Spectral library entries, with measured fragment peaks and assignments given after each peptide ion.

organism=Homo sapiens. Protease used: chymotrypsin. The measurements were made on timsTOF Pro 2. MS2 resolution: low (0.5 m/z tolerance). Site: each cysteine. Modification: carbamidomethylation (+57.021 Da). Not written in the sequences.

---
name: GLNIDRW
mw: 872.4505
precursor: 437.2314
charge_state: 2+
MZ: [230.1,285.2,290.2,305.2,314.2,316.7,335.2,341.7,346.7,347.2,353.2,355.2,355.7,356.2,361.2,362.2,363.7,364.7,400.2,413.2,413.2,419.7,422.7,427.7,428.2,428.3,428.8,429.2,441.2,459.2,469.2,474.2,476.3,477.3,478.3,484.3,486.2,500.3,513.3,515.6,517.3,518.3,572.3,578.3,578.3,589.3,590.3,599.3,665.3,670.4,686.3,687.3,688.3,703.4,703.4,704.4,705.4,711.4,714.3,732.3,741.5,743.4,759.5,827.4]
rel_int: [2,2,3,1,3,2,2,2,2,1,1,2,2,4,5,2,2,8,2,2,2,1,2,2,2,3,3,6,1,2,1,2,39,7,1,2,1,2,2,2,10,2,2,5,2,26,13,2,3,2,22,11,1,100,3,36,6,1,9,2,2,2,2,3]
ion: [null,"b_3",null,null,null,null,null,null,null,null,null,null,null,null,"y_2","y_2+i",null,null,null,null,null,null,null,null,null,"prec-H2O^2",null,null,null,null,null,null,"y_3","y_3+i",null,null,null,null,null,null,null,null,null,null,null,"y_4","y_4+i",null,null,null,"y_5-NH3","y_5-NH3+i",null,"y_5",null,null,null,null,null,null,null,null,null,null]
Probability correct: 99%

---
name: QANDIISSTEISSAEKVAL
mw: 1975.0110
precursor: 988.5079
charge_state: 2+
MZ: [200.1,203.2,205.1,367.3,410.3,411.2,412.2,415.3,428.3,429.2,431.3,497.3,499.3,514.3,525.3,526.3,542.3,586.3,630.4,638.3,639.3,655.4,656.4,713.4,717.4,742.4,757.3,782.9,790.4,791.4,799.4,803.4,804.5,829.9,843.5,848.0,856.0,856.5,857.0,862.0,878.4,878.9,880.0,887.4,888.0,888.4,889.0,914.5,917.5,923.0,923.5,924.0,951.2,958.4,971.0,979.5,980.0,980.5,981.0,990.5,1059.5,1079.1,1172.5,1322.7]
rel_int: [15,22,14,17,16,15,48,15,14,14,15,38,14,27,62,26,88,25,14,44,39,20,51,13,54,13,18,13,28,18,15,16,67,13,18,13,36,61,50,17,16,32,17,49,23,42,25,19,20,28,71,22,24,13,19,83,61,100,24,42,22,13,15,18]
ion: ["b_2","y_2",null,null,null,null,"b_4-NH3 or y_4-H2O",null,null,null,null,null,null,"a_5","b_5-NH3","b_5-NH3+i","b_5",null,"y_6","b_6-NH3",null,"b_6",null,null,"y_7","b_7",null,null,null,null,null,null,"y_8",null,null,null,null,null,null,null,null,null,null,"b_17^2",null,null,"y_17^2",null,"y_9",null,null,null,null,null,null,"prec-H2O^2",null,null,null,null,"b_10",null,"b_11",null]
Probability correct: 99%

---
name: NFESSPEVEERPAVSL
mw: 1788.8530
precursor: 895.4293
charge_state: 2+
MZ: [262.2,391.2,392.2,433.2,444.3,460.2,478.2,479.2,486.3,529.2,547.2,548.2,565.3,566.2,612.3,613.3,614.3,642.4,664.7,679.3,703.3,725.8,734.8,736.9,763.3,763.4,763.8,764.3,764.4,771.4,782.4,786.4,786.9,787.4,798.9,804.4,812.9,813.4,814.9,822.4,824.4,829.9,830.4,830.9,841.4,877.9,878.4,879.1,886.4,886.9,887.9,897.4,897.5,900.5,946.3,966.4,988.0,999.5,1000.5,1225.6,1226.6,1227.6,1312.6,1400.7]
rel_int: [23,82,21,38,18,34,21,26,24,21,67,24,28,37,53,38,19,28,17,16,18,16,42,18,35,18,26,21,18,33,25,77,36,25,16,20,86,100,18,19,45,27,24,19,16,21,29,16,19,20,27,23,18,72,18,28,16,35,22,37,45,20,23,19]
ion: ["b_2","b_3","b_3+i",null,null,"b_4-H2O","b_4",null,"y_5",null,"b_5-H2O",null,"b_5",null,null,null,null,"y_6",null,null,null,null,null,"b_13^2","a_7",null,null,null,null,"y_7",null,"b_14^2",null,null,null,null,null,null,null,null,null,null,null,null,null,null,null,null,"prec-H2O^2",null,null,null,null,"y_8",null,null,null,"y_9","y_9+i","y_11",null,null,"y_12",null]
Probability correct: 99%